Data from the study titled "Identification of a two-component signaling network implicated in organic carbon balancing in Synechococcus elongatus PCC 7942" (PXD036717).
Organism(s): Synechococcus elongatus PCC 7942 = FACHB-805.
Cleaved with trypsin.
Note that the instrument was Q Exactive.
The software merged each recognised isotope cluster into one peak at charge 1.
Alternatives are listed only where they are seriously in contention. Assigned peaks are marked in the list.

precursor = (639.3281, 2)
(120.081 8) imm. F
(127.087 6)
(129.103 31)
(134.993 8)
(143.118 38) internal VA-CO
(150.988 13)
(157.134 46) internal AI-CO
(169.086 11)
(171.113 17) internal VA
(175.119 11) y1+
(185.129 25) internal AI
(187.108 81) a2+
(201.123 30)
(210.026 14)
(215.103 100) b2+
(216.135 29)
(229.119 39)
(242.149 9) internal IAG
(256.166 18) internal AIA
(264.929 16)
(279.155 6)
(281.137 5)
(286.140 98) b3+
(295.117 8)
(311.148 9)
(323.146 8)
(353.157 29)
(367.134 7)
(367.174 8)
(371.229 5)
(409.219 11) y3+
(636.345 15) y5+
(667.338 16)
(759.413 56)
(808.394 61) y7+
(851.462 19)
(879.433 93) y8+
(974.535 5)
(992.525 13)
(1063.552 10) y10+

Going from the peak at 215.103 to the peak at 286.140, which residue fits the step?
The gap is 71.037, which matches alanine (A), residue mass 71.037.

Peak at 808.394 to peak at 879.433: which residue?
Subtraction gives 71.039, which matches the residue mass of alanine (A) (71.037).

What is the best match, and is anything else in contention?
* DVAIAGDQVSFR - very high

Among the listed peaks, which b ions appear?
b2 and b3.

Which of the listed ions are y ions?
y1, y3, y5, y7, y8 and y10.

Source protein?
Iron-sulfur cluster carrier protein (Synpcc7942_1105, Q31P84), residues 32 to 43.